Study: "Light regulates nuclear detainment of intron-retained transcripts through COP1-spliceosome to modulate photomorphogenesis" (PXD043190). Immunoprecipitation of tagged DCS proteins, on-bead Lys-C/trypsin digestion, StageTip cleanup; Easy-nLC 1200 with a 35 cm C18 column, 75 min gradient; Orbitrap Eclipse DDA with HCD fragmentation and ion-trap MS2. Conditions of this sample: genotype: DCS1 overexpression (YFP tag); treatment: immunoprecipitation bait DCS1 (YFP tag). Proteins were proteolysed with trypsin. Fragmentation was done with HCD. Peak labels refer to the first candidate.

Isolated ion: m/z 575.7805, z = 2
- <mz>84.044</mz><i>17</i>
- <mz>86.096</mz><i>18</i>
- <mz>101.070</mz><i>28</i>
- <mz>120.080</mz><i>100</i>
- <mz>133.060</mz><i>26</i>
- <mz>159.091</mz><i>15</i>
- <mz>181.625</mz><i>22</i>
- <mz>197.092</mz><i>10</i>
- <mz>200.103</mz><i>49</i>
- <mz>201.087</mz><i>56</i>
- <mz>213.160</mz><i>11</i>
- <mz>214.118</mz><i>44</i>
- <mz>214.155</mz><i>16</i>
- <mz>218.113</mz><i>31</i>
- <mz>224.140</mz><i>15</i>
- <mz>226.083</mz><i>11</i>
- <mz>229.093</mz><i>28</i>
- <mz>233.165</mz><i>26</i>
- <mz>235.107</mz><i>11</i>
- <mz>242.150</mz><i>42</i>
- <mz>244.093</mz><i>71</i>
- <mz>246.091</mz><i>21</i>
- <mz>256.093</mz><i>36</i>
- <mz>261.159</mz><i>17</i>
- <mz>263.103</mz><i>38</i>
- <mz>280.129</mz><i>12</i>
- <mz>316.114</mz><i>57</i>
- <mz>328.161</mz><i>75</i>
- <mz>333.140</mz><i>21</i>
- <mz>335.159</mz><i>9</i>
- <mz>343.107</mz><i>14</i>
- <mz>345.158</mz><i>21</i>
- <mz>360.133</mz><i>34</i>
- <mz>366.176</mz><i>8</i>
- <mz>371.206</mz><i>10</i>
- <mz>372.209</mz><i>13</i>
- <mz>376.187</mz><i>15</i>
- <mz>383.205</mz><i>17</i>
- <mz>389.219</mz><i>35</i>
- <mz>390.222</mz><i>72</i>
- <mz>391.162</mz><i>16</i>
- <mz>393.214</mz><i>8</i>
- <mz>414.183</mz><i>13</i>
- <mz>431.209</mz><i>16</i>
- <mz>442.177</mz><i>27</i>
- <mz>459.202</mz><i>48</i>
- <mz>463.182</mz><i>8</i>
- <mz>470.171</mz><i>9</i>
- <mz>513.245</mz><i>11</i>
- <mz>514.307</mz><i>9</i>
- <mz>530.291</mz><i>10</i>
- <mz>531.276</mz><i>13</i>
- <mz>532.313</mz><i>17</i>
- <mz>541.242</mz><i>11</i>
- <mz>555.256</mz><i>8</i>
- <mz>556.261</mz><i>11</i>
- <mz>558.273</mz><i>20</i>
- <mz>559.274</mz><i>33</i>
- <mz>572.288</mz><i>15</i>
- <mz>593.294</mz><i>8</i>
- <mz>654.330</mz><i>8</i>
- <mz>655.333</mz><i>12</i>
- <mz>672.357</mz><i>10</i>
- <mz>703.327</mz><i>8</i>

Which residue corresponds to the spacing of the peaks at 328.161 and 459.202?
Difference 131.041, in line with methionine (M) (residue mass 131.040).

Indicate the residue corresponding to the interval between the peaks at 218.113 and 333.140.
A gap of 115.027 fits aspartate (D), residue mass 115.027.

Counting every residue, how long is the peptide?
A total of 10 residues.

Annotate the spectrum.
218.113  y(2)
333.140  y(3)
593.294  y(5)
214.118  b(2)
328.161  b(3)
459.202  b(4)
558.273  b(5)
200.103  y(2)-H2O
201.087  y(2)-NH3
316.114  y(3)-NH3
463.182  y(4)-NH3
197.092  b(2)-NH3
442.177  b(4)-NH3
541.242  b(5)-NH3
654.330  b(6)-NH3
431.209  a(4)
345.158  int NMV
360.133  int NNM
376.187  int LFD
391.162  int FDQ
84.044  immonium Q-NH3
86.096  immonium L/I
101.070  immonium Q
120.080  immonium F

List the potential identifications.
1) VNNMVLFDQA (0.99)

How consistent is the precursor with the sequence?
Calculated m/z: 575.7817; error: -2.1 ppm.

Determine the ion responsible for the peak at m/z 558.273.
m/z 558.273 is assigned as b(5), that is, the first 5 residues (VNNMV), charge 1+.